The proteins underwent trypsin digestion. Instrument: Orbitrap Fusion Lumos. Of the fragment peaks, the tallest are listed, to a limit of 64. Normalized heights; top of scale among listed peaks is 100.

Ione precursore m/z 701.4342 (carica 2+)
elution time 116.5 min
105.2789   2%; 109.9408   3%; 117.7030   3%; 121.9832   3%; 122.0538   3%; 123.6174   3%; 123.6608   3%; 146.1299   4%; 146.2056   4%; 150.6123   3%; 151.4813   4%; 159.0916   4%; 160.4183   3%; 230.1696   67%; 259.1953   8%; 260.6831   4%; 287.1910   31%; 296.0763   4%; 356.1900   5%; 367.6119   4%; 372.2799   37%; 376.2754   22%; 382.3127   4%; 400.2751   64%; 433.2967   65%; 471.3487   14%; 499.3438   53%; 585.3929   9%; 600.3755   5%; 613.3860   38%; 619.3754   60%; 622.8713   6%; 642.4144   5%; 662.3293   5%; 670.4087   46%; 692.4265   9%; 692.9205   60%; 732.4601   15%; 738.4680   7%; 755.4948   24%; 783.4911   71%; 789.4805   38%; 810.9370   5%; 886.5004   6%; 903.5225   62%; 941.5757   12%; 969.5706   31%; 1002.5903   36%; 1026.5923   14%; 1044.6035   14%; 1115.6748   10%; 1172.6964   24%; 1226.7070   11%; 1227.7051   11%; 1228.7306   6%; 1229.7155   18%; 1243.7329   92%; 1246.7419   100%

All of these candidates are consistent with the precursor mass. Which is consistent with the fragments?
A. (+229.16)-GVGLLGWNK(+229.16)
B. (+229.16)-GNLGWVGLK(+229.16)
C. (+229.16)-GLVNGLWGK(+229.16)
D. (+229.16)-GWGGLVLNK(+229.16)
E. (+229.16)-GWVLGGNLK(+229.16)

Choice C ((+229.16)-GLVNGLWGK(+229.16)). b and y ions matched in the spectrum: 4 for A, 4 for B, 16 for C, 4 for D and 4 for E.

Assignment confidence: 0.99
Fragment matches: 376.2754: y1 | 433.2967: y2 | 619.3754: y3 | 732.4601: y4 | 789.4805: y5 | 903.5225: y6 | 1002.5903: y7 | 1115.6748: y8 | 287.1910: b1 | 400.2751: b2 | 499.3438: b3 | 613.3860: b4 | 670.4087: b5 | 783.4911: b6 | 969.5706: b7 | 1026.5923: b8 | 886.5004: y6-NH3 | 259.1953: a1 | 372.2799: a2 | 471.3487: a3 | 585.3929: a4 | 642.4144: a5 | 755.4948: a6 | 941.5757: a7 | 692.4265: prec-H2O(2+) | 692.9205: prec-NH3(2+) | 159.0916: imm(W) | 230.1696: cleaved tag